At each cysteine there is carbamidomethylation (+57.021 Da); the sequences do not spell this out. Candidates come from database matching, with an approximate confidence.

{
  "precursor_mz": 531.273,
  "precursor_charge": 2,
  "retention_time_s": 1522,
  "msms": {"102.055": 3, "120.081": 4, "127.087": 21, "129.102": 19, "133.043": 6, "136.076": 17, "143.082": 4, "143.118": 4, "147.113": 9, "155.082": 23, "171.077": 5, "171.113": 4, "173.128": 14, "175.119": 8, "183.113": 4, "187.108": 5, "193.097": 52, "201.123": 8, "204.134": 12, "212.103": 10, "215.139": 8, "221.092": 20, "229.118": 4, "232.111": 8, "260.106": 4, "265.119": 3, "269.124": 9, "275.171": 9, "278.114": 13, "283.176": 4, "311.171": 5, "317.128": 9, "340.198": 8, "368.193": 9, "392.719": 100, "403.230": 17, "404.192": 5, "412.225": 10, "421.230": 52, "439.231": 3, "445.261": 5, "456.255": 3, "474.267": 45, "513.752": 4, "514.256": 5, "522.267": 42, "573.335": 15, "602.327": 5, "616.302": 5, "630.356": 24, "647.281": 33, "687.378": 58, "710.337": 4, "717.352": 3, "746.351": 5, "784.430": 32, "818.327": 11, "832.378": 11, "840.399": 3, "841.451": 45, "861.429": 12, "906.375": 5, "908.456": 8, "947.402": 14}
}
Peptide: GYGPGGVAGAAGK
Confidence: almost certain, 99%
Not ruled out: -
Calculated mass: 1060.5302 Da | Explained intensity: 73% | Backbone bonds with an ion: 10 of 12 | Protein match: Elastin (ELN, P15502) | Organism: Homo sapiens | Order not shown by the fragments: G1-Y2, G9-A10
Peak labels: y10²⁺ 392.719, y9 687.378, a2 193.097, y11²⁺ 421.230, y11 841.451, y6 474.267, parent-H2O²⁺ 522.267, y10 784.430, y8 630.356, GP internal 155.082, GP-CO internal 127.087, b2 221.092, y1-H2O 129.102, y5 403.230, immonium Y 136.076, y7 573.335, b3 278.114, y2 204.134, GPG internal 212.103, y1 147.113, GPGG internal 269.124, y3 275.171, PGGV internal 311.171, y2-NH3 187.108, b3-H2O 260.106, VA-CO internal 143.118, AA internal 143.082, VA internal 171.113, PGGVAG internal 439.231, b11-H2O 840.399

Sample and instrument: The sample under study is from Homo sapiens. enzyme=trypsin. Recorded with HCD fragmentation (instrument: Orbitrap Fusion Lumos).